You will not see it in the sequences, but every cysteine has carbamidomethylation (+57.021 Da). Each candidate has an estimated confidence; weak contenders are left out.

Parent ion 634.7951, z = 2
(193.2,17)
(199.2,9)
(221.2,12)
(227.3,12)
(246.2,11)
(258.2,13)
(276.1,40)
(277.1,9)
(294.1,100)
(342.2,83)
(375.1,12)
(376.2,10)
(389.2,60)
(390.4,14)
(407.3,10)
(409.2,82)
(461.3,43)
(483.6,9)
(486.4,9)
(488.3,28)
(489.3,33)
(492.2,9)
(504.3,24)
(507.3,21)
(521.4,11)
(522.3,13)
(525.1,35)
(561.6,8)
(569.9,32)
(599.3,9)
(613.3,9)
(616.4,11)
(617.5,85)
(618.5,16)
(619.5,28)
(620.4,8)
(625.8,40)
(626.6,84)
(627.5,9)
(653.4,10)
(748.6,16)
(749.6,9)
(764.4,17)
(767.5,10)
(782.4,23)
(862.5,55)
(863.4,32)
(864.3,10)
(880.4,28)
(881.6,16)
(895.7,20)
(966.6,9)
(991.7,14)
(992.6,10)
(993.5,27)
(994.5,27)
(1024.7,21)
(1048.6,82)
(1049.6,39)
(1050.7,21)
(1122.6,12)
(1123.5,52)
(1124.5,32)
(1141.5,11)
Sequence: GYGENEMVIEK (prob. 99%)
Modified residues: none | Formula: C54H85N13O20S | Calculated mass: 1267.5755 Da | Mass error: +0.2 ppm | Explained intensity: 39% | Bond coverage: 7 of 10 | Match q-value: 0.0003 | Protein: Putative YigZ family protein (HNR31_001379, A0A7V9Z5W9) | Species: Thermaerobacillus caldiproteolyticus | Observed mass: 1267.576 Da | Residues the ladder does not order: G1-Y2, G3-E4, N5-E6
Ion assignments: 276.1 [y2] | 389.2 [y3] | 488.3 [y4] | 619.5 [y5] | 862.5 [y7] | 1048.6 [y9] | 525.1 [y9++] | 221.2 [b2] | 880.4 [b8] | 993.5 [b9] | 1122.6 [b10] | 258.2 [y2-H2O] | 193.2 [a2] | 625.8 [prec-H2O++] | 626.6 [prec-NH3++] | 390.4 [y3 isotope] | 620.4 [y5 isotope] | 863.4 [y7 isotope] | 1049.6 [y9 isotope]

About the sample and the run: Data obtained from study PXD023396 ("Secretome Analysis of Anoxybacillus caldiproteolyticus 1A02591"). Origin (species): Thermaerobacillus caldiproteolyticus. The peptides come from proteins digested with trypsin. Measured on LTQ Orbitrap Elite (CID). MS2 resolution: low (0.5 m/z tolerance).